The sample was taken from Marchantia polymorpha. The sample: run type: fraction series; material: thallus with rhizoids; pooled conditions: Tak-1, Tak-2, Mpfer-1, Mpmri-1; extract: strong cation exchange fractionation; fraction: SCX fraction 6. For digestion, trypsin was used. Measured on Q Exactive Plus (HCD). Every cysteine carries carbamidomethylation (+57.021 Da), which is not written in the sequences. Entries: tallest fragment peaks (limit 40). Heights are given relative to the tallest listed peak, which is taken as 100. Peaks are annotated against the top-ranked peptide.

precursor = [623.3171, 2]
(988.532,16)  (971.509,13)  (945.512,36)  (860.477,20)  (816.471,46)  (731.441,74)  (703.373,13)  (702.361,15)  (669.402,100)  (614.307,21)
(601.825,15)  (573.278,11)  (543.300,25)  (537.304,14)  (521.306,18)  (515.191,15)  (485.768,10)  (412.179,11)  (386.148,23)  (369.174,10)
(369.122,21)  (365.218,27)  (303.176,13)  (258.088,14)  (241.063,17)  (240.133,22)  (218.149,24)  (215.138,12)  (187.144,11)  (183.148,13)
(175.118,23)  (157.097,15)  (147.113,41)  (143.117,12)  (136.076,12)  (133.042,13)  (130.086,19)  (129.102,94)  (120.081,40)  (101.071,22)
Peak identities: 147.113 [y1] | 218.149 [y2] | 365.218 [y3] | 521.306 [y5] | 731.441 [y7] | 860.477 [y8] | 988.532 [y9] | 543.300 [y10^2] | 258.088 [b2] | 386.148 [b3] | 515.191 [b4] | 129.102 [y1-H2O] | 130.086 [y1-NH3] | 971.509 [y9-NH3] | 485.768 [y9-H2O^2] | 369.122 [b3-NH3] | 133.042 [a1] | 614.307 [p-H2O^2] | 157.097 [GV internal] | 101.071 [immonium Q] | 120.081 [immonium F]
Top hit: CPQEPIGVFAK
Match probability: 0.99
Modified residues: only the fixed ones; Calculated monoisotopic mass: 1244.6223 Da; Bonds covered: 8 of 10; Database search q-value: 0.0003; Protein: Pyruvate kinase (AXG93_3833s1110, A0A176VLF3); Residues: 359-369; Taxon: Marchantia polymorpha; Order not fixed by the main ion series: P5-I6, G7-V8